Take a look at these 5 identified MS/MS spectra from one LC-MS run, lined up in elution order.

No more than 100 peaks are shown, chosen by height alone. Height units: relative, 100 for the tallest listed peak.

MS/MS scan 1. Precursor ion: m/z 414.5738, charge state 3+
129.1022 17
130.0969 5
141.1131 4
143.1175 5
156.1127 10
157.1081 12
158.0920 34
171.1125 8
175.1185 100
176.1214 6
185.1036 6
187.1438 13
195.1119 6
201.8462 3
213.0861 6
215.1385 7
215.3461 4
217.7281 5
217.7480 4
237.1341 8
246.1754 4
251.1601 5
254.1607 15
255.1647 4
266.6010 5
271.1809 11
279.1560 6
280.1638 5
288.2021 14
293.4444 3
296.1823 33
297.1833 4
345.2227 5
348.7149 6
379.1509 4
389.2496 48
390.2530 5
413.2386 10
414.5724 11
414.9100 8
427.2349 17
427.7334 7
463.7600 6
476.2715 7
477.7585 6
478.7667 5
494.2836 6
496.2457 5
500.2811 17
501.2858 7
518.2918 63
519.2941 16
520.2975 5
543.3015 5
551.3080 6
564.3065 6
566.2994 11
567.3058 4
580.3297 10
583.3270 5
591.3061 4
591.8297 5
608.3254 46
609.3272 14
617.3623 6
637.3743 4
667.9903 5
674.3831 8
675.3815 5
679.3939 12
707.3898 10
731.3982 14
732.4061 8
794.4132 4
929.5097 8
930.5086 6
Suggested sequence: RRPTGGVETLR
Reliability: confident
Close rivals: none
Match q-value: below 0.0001
Peak labels: y1+ (175.1185) | y4+ (518.2918) | y3+ (389.2496) | b6-NH3+ (608.3254) | y1-NH3+ (158.0920) | b2-NH3+ (296.1823) | y4-H2O+ (500.2811) | b8++ (427.2349) | y4+ isotope (519.2941) | internal RP (254.1607) | y2+ (288.2021) | y7+ (731.3982) | b6-NH3+ isotope (609.3272) | internal TL-CO (187.1438) | b2++ (157.1081) | precursor+++ (414.5724) | b7-NH3+ (707.3898) | y9+ (929.5097) | y6+ (674.3831) | precursor+++ isotope (414.9100) | y7+ isotope (732.4061) | y4-H2O+ isotope (501.2858) | b8++ isotope (427.7334) | internal TL (215.1385) | b9++ (477.7585) | y9+ isotope (930.5086) | y1+ isotope (176.1214) | b5-NH3+ (551.3080) | y5+ (617.3623) | b4-NH3+ (494.2836) | y6+ isotope (675.3815) | y4+ 2nd isotope (520.2975) | y3+ isotope (390.2530) | y10++ (543.3015) | b2-NH3+ isotope (297.1833) | internal RP isotope (255.1647)

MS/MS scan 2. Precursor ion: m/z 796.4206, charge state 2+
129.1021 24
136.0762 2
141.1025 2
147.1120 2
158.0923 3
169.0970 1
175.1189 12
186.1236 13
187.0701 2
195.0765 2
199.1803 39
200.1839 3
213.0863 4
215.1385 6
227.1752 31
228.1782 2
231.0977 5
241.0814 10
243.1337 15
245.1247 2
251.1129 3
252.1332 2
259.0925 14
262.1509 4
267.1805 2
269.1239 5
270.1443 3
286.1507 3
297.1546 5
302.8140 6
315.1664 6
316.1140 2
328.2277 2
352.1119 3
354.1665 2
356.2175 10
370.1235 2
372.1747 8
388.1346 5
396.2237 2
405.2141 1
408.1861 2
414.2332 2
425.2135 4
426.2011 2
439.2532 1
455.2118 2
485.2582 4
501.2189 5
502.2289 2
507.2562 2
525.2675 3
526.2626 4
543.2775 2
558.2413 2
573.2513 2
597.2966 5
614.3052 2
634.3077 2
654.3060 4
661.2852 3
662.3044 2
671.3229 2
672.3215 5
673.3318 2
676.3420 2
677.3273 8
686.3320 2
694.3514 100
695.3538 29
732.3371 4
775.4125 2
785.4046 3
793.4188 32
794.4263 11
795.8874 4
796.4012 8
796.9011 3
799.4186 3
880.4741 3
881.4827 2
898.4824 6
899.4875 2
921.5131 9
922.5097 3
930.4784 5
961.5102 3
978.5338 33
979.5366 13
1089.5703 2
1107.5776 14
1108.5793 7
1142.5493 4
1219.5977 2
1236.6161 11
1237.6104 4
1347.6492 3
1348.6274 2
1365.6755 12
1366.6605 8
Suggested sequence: ILEEEGKVPATYSR
Reliability: confident
Close rivals: none
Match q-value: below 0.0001
Peak labels: y6+ (694.3514) | a2+ (199.1803) | y9+ (978.5338) | y7+ (793.4188) | b2+ (227.1752) | y6+ isotope (695.3538) | internal LE (243.1337) | internal EE (259.0925) | y10+ (1107.5776) | internal GK (186.1236) | y9+ isotope (979.5366) | y1+ (175.1189) | y11+ (1236.6161) | y7+ isotope (794.4263) | internal EE-H2O (241.0814) | b3+ (356.2175) | y8+ (921.5131) | y6-NH3+ (677.3273) | internal LEE (372.1747) | y10+ isotope (1108.5793) | b8+ (898.4824) | internal EGK (315.1664) | internal LE-CO (215.1385) | internal EEE (388.1346) | y5+ (597.2966) | internal EGK-H2O (297.1546) | internal EE-CO (231.0977) | internal LEEE (501.2189) | b4+ (485.2582) | y11+ isotope (1237.6104) | y4+ (526.2626) | y3+ (425.2135) | y2+ (262.1509) | y1-NH3+ (158.0923) | b7+ (799.4186) | internal PAT (270.1443) | a2+ isotope (200.1839) | y12-H2O+ (1347.6492) | y9-NH3+ (961.5102) | b8-H2O+ (880.4741) | y8+ isotope (922.5097) | internal EG (187.0701) | y3-NH3+ (408.1861) | y2-NH3+ (245.1247) | Imm-Y (136.0762) | b5+ (614.3052) | internal EEG (316.1140) | internal EGKV (414.2332) | internal EEE-H2O (370.1235) | b2+ isotope (228.1782) | internal PA-CO (141.1025) | y10-H2O+ (1089.5703) | b8+ isotope (899.4875) | y6-H2O+ (676.3420) | y11-NH3+ (1219.5977) | b6+ (671.3229) | y7-H2O+ (775.4125) | internal LEE-H2O (354.1665) | internal PAT-H2O (252.1332) | y12-NH3+ (1348.6274) | b8-H2O+ isotope (881.4827) | internal PA (169.0970)

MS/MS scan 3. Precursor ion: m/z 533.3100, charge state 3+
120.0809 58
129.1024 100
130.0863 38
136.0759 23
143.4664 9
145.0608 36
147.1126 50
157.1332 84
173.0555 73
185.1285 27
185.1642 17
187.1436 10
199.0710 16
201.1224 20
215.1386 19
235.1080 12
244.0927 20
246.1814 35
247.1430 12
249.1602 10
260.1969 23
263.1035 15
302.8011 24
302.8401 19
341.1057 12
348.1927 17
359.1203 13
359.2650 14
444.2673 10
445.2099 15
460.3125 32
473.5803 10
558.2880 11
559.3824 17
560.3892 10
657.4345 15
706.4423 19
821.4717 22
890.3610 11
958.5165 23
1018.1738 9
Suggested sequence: ALVDLKDADGNIILK
Reliability: fairly confident
Close rivals: none
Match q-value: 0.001
Peak labels: y1-H2O+ (129.1024) | a2+ (157.1332) | y1+ (147.1126) | y1-NH3+ (130.0863) | b2+ (185.1285) | y9+ (958.5165) | y2+ (260.1969) | internal ADG (244.0927) | y6+ (657.4345) | internal DADG (359.1203) | y3++ (187.1436)

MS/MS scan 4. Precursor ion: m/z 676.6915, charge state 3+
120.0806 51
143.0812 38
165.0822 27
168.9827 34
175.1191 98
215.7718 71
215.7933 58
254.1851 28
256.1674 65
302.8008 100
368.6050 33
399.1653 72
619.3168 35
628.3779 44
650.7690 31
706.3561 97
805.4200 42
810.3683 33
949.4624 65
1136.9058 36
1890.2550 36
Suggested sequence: AALIAQPWDLGSVSAMLER
Reliability: fairly confident
Close rivals: none
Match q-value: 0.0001
Peak labels: y1+ (175.1191) | y6+ (706.3561) | internal PWD (399.1653) | b3+ (256.1674) | y9+ (949.4624) | y7+ (805.4200) | b2+ (143.0812) | y5+ (619.3168)

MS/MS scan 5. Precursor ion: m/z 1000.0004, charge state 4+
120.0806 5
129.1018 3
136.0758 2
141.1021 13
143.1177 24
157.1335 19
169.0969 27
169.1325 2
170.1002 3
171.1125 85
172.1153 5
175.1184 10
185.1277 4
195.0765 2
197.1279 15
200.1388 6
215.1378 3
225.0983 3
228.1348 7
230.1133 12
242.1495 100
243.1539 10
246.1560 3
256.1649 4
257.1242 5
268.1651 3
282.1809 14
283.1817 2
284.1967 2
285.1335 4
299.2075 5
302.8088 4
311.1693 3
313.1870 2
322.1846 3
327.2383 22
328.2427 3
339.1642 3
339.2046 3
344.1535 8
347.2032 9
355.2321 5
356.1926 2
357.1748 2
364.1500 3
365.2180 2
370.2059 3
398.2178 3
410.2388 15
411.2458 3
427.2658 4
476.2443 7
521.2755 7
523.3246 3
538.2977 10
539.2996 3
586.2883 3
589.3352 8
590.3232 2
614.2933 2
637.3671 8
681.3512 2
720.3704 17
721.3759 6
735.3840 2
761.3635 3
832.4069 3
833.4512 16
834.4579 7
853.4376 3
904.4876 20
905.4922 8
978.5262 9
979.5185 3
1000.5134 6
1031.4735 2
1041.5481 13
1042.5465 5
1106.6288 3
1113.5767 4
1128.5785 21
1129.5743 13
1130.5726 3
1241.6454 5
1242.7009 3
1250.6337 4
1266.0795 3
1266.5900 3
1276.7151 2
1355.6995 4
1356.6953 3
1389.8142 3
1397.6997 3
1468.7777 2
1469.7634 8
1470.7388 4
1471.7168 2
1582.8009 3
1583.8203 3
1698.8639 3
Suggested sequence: VAAIPALQQVSEFIHFAC[Carbamidomethyl]TSEDINNLSHAIMLETAR
Reliability: confident
Close rivals: none
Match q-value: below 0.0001
Peak labels: b3+ (242.1495) | b2+ (171.1125) | internal PA (169.0969) | a2+ (143.1177) | a4+ (327.2383) | y10+ (1128.5785) | y8+ (904.4876) | internal AI-CO (157.1335) | y6+ (720.3704) | y7+ (833.4512) | internal PALQ (410.2388) | internal AIP (282.1809) | y10+ isotope (1129.5743) | internal PA-CO (141.1021) | y9+ (1041.5481) | y4-NH3++ (230.1133) | b3+ isotope (243.1539) | internal PALQQ (538.2977) | y1+ (175.1184) | y3+ (347.2032) | internal PALQQV (637.3671) | y8+ isotope (905.4922) | y13+ (1469.7634) | y5+ (589.3352) | y9++ (521.2755) | internal QV (228.1348) | y7+ isotope (834.4579) | y4+ (476.2443) | y6+ isotope (721.3759) | internal QV-CO (200.1388) | b4+ (355.2321) | Imm-F (120.0806) | b2+ isotope (172.1153) | y9+ isotope (1042.5465) | internal QQ (257.1242) | y11+ (1241.6454) | y12+ (1355.6995) | internal AI (185.1277) | internal HF (285.1335) | internal AAI (256.1649) | y12+ isotope (1356.6953) | y10+ 2nd isotope (1130.5726) | internal FIH (398.2178) | internal LQQ (370.2059) | internal HAI (322.1846) | b29++ (1582.8009) | a4+ isotope (328.2427) | internal PALQ isotope (411.2458) | internal PA isotope (170.1002) | internal SEF (364.1500) | b6+ (523.3246) | internal PALQQ isotope (539.2996) | y2+ (246.1560) | internal SH (225.0983) | internal AIP isotope (283.1817) | internal QQV (356.1926) | y13++ (735.3840) | internal ALQ (313.1870)
Looks chimeric with: TQNIELTAQYDFADLGIKPSLGYVQSK [z=3] - b3+ (344.1535) | y6+ (681.3512) | y9+ (978.5262) | y12+ (1276.7151) | y13+ (1389.8142)

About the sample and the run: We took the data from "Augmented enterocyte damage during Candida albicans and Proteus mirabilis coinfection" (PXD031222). The study's record names Candida albicans and Proteus mirabilis HI4320. Sample conditions: strain: HI4320; medium: KBM cell culture medium; treatment: none (unconditioned medium); time: 5 h. The proteins underwent trypsin digestion. Acquired on Q Exactive HF.